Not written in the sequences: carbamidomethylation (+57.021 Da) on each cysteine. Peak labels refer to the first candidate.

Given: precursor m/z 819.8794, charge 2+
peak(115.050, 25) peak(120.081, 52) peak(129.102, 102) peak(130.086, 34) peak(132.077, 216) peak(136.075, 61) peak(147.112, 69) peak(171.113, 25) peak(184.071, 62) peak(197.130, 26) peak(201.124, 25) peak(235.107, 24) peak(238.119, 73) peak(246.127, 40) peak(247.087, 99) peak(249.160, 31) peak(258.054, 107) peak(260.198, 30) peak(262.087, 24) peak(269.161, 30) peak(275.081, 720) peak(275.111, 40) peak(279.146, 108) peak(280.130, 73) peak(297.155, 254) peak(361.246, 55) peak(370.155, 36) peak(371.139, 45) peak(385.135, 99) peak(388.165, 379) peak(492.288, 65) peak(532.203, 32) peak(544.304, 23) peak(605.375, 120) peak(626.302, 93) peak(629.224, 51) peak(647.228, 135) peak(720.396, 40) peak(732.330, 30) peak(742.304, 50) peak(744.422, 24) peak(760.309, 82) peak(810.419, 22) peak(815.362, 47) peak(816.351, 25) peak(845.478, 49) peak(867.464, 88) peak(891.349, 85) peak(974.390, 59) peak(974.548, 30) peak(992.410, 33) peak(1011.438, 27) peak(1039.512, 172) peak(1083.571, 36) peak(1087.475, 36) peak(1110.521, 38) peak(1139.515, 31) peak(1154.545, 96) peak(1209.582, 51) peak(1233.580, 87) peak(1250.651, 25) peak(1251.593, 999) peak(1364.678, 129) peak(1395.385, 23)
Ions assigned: 120.081 Imm-F | 129.102 y1-H2O | 130.086 y1-NH3 | 147.112 y1 | 247.087 a2 | 258.054 b2-NH3 | 260.198 y2 | 275.081 b2 | 361.246 y3 | 370.155 b3-H2O | 371.139 b3-NH3 | 385.135 PDGD internal | 388.165 b3 | 492.288 y4 | 532.203 PDGDF internal | 605.375 y5 | 626.302 y11++ | 647.228 PDGDFD internal | 720.396 y6 | 867.464 y7 | 1039.512 y9 | 1154.545 y10 | 1233.580 y11-H2O | 1251.593 y11 | 1364.678 y12
Peptide: NCLPDGDFDLMTLK
Match probability: 99%
Precursor error: +0.8 ppm
Matched intensity: 66%
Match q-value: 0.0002
Protein match: DUF1833 domain-containing protein (ANACAC_00610, B0MAN5)
Location: 115-128
Species: Anaerostipes caccae
Neutral mass: 1637.744 Da
Residues the ladder does not order: N1-C2, G6-D7

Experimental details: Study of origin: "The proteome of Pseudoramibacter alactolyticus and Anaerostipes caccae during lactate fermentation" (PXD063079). Species listed for the study: Anaerostipes caccae and Pseudoramibacter alactolyticus. Recorded for this sample: material: cells; time: mid-exponential phase. enzyme=trypsin. These are HCD spectra acquired on Q Exactive.